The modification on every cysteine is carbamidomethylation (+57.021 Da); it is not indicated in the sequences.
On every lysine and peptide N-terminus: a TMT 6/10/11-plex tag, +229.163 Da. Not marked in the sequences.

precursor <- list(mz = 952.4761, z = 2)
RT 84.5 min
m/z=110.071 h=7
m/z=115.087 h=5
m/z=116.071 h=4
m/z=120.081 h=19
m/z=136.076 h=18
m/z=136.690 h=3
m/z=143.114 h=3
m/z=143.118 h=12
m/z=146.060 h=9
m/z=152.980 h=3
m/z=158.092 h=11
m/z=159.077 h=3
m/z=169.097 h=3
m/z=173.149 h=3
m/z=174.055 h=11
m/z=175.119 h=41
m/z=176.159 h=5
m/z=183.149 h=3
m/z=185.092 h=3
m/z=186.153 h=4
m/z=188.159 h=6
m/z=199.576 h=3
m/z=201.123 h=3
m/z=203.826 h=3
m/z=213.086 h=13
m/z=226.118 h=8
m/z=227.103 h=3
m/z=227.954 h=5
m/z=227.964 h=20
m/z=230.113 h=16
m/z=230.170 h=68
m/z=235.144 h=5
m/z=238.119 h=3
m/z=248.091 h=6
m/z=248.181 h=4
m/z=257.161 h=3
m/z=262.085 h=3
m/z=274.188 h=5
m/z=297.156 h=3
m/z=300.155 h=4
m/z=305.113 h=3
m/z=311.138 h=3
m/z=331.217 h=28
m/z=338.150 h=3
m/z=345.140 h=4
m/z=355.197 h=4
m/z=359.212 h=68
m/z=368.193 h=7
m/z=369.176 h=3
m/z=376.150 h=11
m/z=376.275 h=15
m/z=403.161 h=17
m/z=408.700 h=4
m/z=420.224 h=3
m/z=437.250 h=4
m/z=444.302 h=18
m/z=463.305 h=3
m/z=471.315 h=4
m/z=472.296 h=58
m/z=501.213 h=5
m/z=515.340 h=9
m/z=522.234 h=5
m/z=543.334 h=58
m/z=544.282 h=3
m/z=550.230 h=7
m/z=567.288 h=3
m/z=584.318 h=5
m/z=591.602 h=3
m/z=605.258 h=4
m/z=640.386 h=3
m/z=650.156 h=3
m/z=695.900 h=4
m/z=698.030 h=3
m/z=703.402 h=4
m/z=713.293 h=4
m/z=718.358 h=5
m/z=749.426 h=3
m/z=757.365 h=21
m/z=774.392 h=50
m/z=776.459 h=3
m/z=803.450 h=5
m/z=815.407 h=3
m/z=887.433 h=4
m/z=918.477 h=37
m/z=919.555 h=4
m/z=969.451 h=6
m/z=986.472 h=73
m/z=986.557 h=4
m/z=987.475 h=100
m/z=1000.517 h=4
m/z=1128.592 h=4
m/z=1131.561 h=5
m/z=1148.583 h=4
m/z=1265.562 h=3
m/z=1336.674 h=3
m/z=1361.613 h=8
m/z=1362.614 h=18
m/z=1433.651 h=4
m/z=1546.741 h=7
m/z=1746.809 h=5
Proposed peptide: ELAPYDPDW[Trp->Kynurenin]FYVR (0.90)
Formula: C88[13C]4H127N18[15N]O25
Mass error: +1.1 ppm
Explained intensity: 62%
Bond coverage: 11 of 12
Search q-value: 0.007
Species: Drosophila melanogaster
Neutral mass: 1902.938 Da
Peaks accounted for:
120.081,F immonium
136.076,Y immonium
158.092,y1-NH3
169.097,internal AP
175.119,y1
185.092,internal DP-CO
213.086,internal DP
230.170,whole tag
257.161,y2-NH3
274.188,y2
311.138,internal FY
331.217,a1
338.150,internal W[Trp->Kynurenin]F
359.212,b1
376.150,internal PYD
403.161,internal PDW[Trp->Kynurenin]
420.224,y3-NH3
437.250,y3
444.302,a2
472.296,b2
501.213,internal W[Trp->Kynurenin]FY
515.340,a3
543.334,b3
550.230,internal PDW[Trp->Kynurenin]F
567.288,y4-NH3
584.318,y4
640.386,b4
713.293,internal PDW[Trp->Kynurenin]FY
757.365,y5-NH3
774.392,y5
803.450,b5
918.477,b6
969.451,y7-NH3
986.472,y7
1361.613,y10

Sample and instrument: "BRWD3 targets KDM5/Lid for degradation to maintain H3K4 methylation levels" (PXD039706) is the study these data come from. Sample: Drosophila melanogaster. Conditions of this sample: material: embryos; time: 18-24 h after egg laying; extract: anti-HA immunoprecipitation; mixed conditions: BRWD3-HA IP and Oregon-R control IP, 3 replicates each. The proteins underwent trypsin digestion. Instrument and fragmentation method: Orbitrap Fusion, HCD.